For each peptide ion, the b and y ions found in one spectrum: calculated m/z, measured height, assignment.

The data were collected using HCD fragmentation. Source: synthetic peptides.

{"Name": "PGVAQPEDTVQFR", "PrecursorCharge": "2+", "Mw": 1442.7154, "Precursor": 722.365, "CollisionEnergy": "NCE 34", "productMz": [155.081, 175.119, 254.150, 322.187, 325.187, 450.246, 453.246, 496.246, 549.314, 650.362, 765.389, 794.368, 894.432, 895.416, 991.484, 1119.543, 1190.580, 1289.648, 1346.670], "ab": [26, 9, 27, 1, 19, 3, 10, 3, 2, 16, 6, 1, 5, 1, 100, 12, 19, 1, 4], "label": ["b2+", "y1+", "b3+", "y2+", "b4+", "y3+", "b5+", "y8++", "y4+", "y5+", "y6+", "b8+", "y7+", "b9+", "y8+", "y9+", "y10+", "y11+", "y12+"]}

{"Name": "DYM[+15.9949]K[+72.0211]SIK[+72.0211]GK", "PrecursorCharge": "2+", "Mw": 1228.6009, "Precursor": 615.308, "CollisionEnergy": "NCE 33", "productMz": [147.113, 204.134, 279.098, 402.745, 404.250, 426.133, 476.263, 517.334, 557.794, 604.366, 626.249, 713.281, 804.483, 826.365, 951.518], "ab": [18, 71, 20, 2, 78, 32, 25, 31, 6, 100, 7, 3, 93, 1, 38], "label": ["y1+", "y2+", "b2+", "y6++", "y3+", "b3+", "y7++", "y4+", "y8++", "y5+", "b4+", "b5+", "y6+", "b6+", "y7+"]}

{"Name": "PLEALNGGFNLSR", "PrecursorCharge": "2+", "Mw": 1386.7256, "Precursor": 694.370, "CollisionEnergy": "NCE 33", "productMz": [175.119, 211.144, 262.151, 340.187, 375.235, 411.224, 489.278, 524.308, 636.346, 638.351, 693.368, 695.372, 750.389, 752.394, 864.432, 977.516, 1048.553, 1177.596, 1290.680], "ab": [26, 75, 11, 56, 5, 50, 5, 7, 7, 4, 14, 2, 54, 6, 100, 59, 61, 88, 22], "label": ["y1+", "b2+", "y2+", "b3+", "y3+", "b4+", "y4+", "b5+", "y5+", "b6+", "y6+", "b7+", "y7+", "b8+", "y8+", "y9+", "y10+", "y11+", "y12+"]}

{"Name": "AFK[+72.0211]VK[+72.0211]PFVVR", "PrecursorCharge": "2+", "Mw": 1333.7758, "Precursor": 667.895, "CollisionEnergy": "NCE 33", "productMz": [175.119, 219.113, 274.187, 309.192, 373.256, 409.250, 419.229, 458.784, 518.297, 520.324, 531.305, 558.842, 617.377, 632.377, 718.413, 817.493, 916.561, 1061.603, 1116.678], "ab": [14, 8, 5, 1, 3, 3, 56, 1, 4, 3, 1, 7, 86, 1, 1, 77, 100, 1, 37], "label": ["y1+", "b2+", "y2+", "y5++", "y3+", "y6++", "b3+", "y7++", "b4+", "y4+", "b8++", "y8++", "y5+", "y9++", "b5+", "y6+", "y7+", "b8+", "y8+"]}

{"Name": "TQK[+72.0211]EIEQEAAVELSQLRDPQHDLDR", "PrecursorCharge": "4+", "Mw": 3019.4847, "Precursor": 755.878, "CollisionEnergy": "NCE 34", "productMz": [175.119, 202.119, 230.114, 290.146, 328.162, 401.203, 403.230, 430.230, 440.717, 465.232, 518.257, 529.754, 559.272, 632.823, 655.316, 672.356, 740.369, 783.374, 796.911, 801.399, 861.432, 880.427, 910.966, 929.457, 946.485, 982.003, 995.454, 1013.526, 1046.525, 1110.554, 1175.075, 1200.574, 1231.617], "ab": [55, 4, 24, 4, 7, 14, 21, 20, 14, 5, 11, 24, 25, 10, 10, 26, 40, 11, 41, 18, 100, 62, 50, 12, 60, 51, 7, 6, 26, 12, 11, 8, 8], "label": ["y1+", "y3++", "b2+", "y2+", "y5++", "b6++", "y3+", "b3+", "y7++", "b7++", "y4+", "b8++", "b4+", "y10++", "y5+", "b5+", "y12++", "y6+", "y13++", "b6+", "y14++", "y7+", "y15++", "b7+", "y16++", "y17++", "y8+", "b17++", "y18++", "y19++", "y20++", "b10+", "y21++"]}

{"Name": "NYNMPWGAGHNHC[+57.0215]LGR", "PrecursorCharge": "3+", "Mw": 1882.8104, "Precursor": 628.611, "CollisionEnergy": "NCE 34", "productMz": [175.119, 232.140, 278.114, 345.224, 378.682, 392.156, 447.212, 475.722, 505.255, 511.241, 523.197, 539.752, 620.250, 632.791, 642.314, 681.318, 746.838, 756.357, 803.859, 885.391, 893.416, 950.437, 1021.474, 1078.496, 1264.575, 1361.628], "ab": [12, 8, 53, 6, 2, 26, 5, 9, 12, 8, 4, 37, 1, 37, 17, 100, 11, 21, 9, 1, 12, 25, 13, 48, 14, 15], "label": ["y1+", "y2+", "b2+", "y3+", "y6++", "b3+", "y7++", "y8++", "y4+", "y9++", "b4+", "y10++", "b5+", "y11++", "y5+", "y12++", "y13++", "y6+", "y14++", "y15++", "y7+", "y8+", "y9+", "y10+", "y11+", "y12+"]}

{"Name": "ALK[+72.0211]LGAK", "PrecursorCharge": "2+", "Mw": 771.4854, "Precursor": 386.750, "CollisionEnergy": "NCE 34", "productMz": [147.113, 185.128, 218.150, 275.171, 294.689, 351.231, 385.245, 388.255, 555.350, 588.372, 701.456], "ab": [51, 14, 20, 83, 2, 5, 16, 79, 2, 100, 21], "label": ["y1+", "b2+", "y2+", "y3+", "y5++", "y6++", "b3+", "y4+", "b5+", "y5+", "y6+"]}

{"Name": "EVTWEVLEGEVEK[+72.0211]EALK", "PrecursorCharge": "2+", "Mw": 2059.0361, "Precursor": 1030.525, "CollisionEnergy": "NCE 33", "productMz": [147.113, 229.118, 260.197, 330.166, 331.234, 460.277, 516.245, 645.288, 660.393, 744.356, 789.435, 857.440, 888.504, 986.483, 1017.546, 1043.504, 1074.568, 1203.610, 1316.694, 1415.763, 1544.805, 1730.885, 1831.932], "ab": [15, 31, 16, 50, 21, 30, 27, 23, 38, 18, 31, 11, 24, 7, 12, 4, 100, 69, 85, 47, 23, 4, 3], "label": ["y1+", "b2+", "y2+", "b3+", "y3+", "y4+", "b4+", "b5+", "y5+", "b6+", "y6+", "b7+", "y7+", "b8+", "y8+", "b9+", "y9+", "y10+", "y11+", "y12+", "y13+", "y14+", "y15+"]}